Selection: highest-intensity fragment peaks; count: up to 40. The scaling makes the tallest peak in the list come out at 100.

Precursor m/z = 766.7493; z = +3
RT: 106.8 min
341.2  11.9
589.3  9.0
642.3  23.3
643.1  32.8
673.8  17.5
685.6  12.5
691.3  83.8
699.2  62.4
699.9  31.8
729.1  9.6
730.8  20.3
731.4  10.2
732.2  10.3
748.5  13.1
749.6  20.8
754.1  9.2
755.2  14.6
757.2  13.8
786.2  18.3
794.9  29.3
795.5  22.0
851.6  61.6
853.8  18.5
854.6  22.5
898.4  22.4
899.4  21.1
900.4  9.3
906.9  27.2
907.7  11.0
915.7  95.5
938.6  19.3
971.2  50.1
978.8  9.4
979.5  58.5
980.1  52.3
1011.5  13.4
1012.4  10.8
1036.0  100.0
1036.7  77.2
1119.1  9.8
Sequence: NILQQLQNMNLIELDTKGGR
Reliability: 90%
Competing matches: none in contention
Molecular formula: C97H168N30O32S | Monoisotopic mass: 2297.2162 Da | Protein match: Protein component of the small (40S) ribosomal subunit (KIW84_044808, A0A9D5ATF0) | Position in protein: 103-122 | Organism: Pisum sativum | Order not fixed by the main ion series: M9-R20
Annotated peaks: 341.2 -> b3, 673.8 -> y12++, 691.3 -> y18+++, 729.1 -> y19+++, 730.8 -> y13++, 794.9 -> y14++, 851.6 -> y15++, 915.7 -> y16++, 979.5 -> y17++, 1036.0 -> y18++

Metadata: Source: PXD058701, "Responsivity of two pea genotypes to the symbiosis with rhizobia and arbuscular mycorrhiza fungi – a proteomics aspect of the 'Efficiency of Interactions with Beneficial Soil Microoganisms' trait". This one is from Lathyrus oleraceus. Experimental condition: strain: k-3358 (low responsive); material: root; treatment: non-inoculated control; time: 4 weeks growth; medium: non-sterile soil. Protease used: trypsin. MS instrument: LTQ Orbitrap | fragmentation: CID. Fragments were measured at unit resolution, so match them within 0.5 m/z.